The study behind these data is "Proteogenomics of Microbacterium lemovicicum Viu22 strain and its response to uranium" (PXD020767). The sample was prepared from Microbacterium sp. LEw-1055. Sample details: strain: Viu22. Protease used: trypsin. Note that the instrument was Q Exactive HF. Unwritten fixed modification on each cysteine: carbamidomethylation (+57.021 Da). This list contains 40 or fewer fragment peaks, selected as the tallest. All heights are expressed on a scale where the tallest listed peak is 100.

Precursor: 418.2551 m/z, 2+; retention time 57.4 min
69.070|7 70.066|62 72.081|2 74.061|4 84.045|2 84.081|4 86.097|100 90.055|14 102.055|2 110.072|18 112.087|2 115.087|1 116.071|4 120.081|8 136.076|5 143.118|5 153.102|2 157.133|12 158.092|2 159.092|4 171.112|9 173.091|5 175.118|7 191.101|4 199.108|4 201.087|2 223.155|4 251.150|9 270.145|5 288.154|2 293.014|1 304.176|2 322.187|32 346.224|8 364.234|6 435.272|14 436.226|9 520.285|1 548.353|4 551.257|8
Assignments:
- y1, 90.055
- y2, 191.101
- y3, 288.154
- b3, 322.187
- b4, 435.272
- b5, 548.353
- y2-H2O, 173.091
- y3-H2O, 270.145
- b3-H2O, 304.176
- a2, 157.133
- internal-PT-CO, 171.112
- internal-PT, 199.108
- internal-IH-CO, 223.155
- internal-IH, 251.150
- internal-IHI, 364.234
- immonium P, 70.066
- immonium T, 74.061
- immonium L/I, 86.097
- immonium H, 110.072
Plausible peptides: {"AIHIIPTA": "high, 99%"}
Mods: none | Chemical formula: C39H66N10O10 | Error: -0.8 ppm | Precursor neutral mass: 834.496 Da